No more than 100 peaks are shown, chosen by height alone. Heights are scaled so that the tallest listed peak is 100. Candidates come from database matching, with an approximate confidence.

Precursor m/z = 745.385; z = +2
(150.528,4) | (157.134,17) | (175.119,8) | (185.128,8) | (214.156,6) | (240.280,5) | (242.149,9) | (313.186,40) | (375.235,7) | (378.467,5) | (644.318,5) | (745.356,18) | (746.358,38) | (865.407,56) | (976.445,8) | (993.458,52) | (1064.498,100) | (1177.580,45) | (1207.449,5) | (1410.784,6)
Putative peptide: ALQLAQSNSSDSLR
Confidence in the match: near certain, 99%
Formula: C60H104N20O24
Calculated mass: 1488.7532 Da
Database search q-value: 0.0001
Observed mass: 1488.755 Da
Assigned peaks: a2 = 157.134; y1 = 175.119; b2 = 185.128; internal-LQ-CO = 214.156; internal-LQ = 242.149; b3 = 313.186; y3 = 375.235; y12-H2O^2 = 644.318; y8 = 865.407; y9 = 993.458; y10 = 1064.498; y11 = 1177.580

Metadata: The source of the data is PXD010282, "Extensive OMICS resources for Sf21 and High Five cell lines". Species listed for the study: Spodoptera frugiperda and Trichoplusia ni. Experimental condition: strain: High Five; material: cells; extract: tryptic peptides, high pH reversed-phase prefractionated; method: MaxQuant Andromeda peak list, HCD FTMS. Peptides were produced with trypsin as the protease. Fragment m/z values are singly charged equivalents where a charge could be assigned, and as recorded otherwise.